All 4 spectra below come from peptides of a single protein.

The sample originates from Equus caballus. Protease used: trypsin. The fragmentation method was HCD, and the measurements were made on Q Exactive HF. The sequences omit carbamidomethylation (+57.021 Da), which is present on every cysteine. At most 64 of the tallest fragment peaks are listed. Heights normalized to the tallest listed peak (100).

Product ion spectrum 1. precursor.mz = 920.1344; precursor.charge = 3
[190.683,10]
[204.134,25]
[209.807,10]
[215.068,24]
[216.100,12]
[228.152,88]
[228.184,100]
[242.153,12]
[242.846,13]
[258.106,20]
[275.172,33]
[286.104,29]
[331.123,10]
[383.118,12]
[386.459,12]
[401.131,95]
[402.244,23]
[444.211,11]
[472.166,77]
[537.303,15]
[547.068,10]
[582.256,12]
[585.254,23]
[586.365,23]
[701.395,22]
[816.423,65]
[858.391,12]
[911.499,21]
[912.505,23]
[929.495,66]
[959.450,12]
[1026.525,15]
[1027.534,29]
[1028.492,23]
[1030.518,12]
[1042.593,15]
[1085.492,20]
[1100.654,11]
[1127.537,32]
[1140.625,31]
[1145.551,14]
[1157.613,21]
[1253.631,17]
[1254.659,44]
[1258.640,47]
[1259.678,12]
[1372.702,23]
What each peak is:
- int(NTD), 331.12
- y(3), 402.24
- int(NTDI), 444.21
- y(5), 586.37
- y(6), 701.40
- y(7), 816.42
- b(7), 858.39
- y(8)-18, 911.50
- y(8)-18 isotope, 912.51
- y(8), 929.50
- b(8), 959.45
- y(9), 1042.59
- b(10)-18, 1127.54
- b(10), 1145.55
- y(10), 1157.61
- b(11), 1258.64
- y(12), 1372.70
Proposed peptide: EDIYSHLTSVIQNTDILDDAIVQR, probability 0.99

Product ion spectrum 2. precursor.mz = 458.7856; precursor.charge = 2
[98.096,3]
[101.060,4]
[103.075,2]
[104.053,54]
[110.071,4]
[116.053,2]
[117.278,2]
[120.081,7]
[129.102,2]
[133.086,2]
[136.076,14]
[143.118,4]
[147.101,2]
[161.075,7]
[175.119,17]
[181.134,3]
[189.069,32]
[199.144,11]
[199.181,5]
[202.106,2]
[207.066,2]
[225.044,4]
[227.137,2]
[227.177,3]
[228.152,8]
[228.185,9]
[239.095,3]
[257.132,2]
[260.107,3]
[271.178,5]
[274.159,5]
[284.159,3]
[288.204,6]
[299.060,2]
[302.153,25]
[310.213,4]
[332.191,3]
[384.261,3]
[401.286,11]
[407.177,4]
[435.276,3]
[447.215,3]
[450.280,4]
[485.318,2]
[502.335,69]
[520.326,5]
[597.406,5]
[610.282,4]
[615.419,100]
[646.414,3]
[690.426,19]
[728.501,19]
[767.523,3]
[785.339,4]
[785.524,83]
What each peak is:
- immonium M, 104.05
- a(2), 161.08
- y(1), 175.12
- b(2), 189.07
- int(IL-28), 199.18
- int(IL), 227.18
- y(2)-17, 271.18
- a(3), 274.16
- y(2), 288.20
- b(3), 302.15
- y(3)-17, 384.26
- y(3), 401.29
- y(4), 502.34
- y(5)-18, 597.41
- y(5), 615.42
- y(6), 728.50
- y(7), 785.52
Proposed peptide: MGILTLLR, probability 0.99

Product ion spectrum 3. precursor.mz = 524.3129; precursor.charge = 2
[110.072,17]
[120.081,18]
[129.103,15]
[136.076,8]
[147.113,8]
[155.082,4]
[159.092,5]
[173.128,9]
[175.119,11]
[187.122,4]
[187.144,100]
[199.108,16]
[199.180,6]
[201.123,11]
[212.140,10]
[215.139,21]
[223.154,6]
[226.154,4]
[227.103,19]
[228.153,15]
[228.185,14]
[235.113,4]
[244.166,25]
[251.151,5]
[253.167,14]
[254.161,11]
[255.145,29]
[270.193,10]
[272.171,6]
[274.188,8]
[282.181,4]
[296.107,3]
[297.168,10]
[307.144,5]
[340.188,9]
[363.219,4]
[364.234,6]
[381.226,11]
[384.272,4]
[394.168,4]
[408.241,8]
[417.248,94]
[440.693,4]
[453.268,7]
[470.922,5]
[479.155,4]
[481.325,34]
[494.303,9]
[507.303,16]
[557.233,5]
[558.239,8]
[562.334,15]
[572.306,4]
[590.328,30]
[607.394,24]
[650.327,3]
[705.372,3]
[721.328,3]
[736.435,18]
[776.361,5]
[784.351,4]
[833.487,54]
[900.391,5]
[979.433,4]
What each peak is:
- immonium H, 110.07
- y(1)-18, 129.10
- y(1), 147.11
- a(2), 187.14
- int(PE-28), 199.11
- b(2), 215.14
- int(IH-28), 223.15
- y(2)-18, 226.15
- int(PE), 227.10
- y(2), 244.17
- int(IH), 251.15
- int(LPE), 340.19
- int(IIH), 364.23
- y(3), 381.23
- y(7)-18^2, 408.24
- y(7)^2, 417.25
- int(LPEI), 453.27
- y(4), 494.30
- int(PEIIH), 590.33
- y(5), 607.39
- y(6), 736.44
- y(7), 833.49
Proposed peptide: TLPEIIHPK, probability 0.99

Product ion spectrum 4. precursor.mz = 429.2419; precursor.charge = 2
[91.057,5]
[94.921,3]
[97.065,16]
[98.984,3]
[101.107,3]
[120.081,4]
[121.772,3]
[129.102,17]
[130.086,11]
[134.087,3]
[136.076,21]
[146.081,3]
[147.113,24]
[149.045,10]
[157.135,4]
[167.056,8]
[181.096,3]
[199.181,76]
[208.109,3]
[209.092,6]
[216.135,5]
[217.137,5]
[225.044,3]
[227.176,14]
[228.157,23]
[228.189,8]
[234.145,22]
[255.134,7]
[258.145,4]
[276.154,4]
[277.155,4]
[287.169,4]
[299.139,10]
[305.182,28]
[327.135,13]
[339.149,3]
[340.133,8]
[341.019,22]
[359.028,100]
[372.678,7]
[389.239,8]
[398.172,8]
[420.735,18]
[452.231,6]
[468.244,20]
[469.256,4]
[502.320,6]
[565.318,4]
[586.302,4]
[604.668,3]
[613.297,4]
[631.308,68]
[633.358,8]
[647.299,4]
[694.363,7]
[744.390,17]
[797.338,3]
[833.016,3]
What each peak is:
- immonium K, 101.11
- y(1)-18, 129.10
- y(1)-17, 130.09
- immonium Y, 136.08
- y(1), 147.11
- a(2), 199.18
- y(2)-18, 216.14
- b(2), 227.18
- y(2), 234.15
- int(IY), 277.16
- y(3)-18, 287.17
- int(YY-28), 299.14
- y(3), 305.18
- int(YY), 327.14
- int(YYA), 398.17
- y(4), 468.24
- y(5)-18, 613.30
- y(5), 631.31
- y(6), 744.39
Proposed peptide: LIYYASK, probability 0.99

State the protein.
Maestro heat like repeat family member 2B (MROH2B, F7AX38).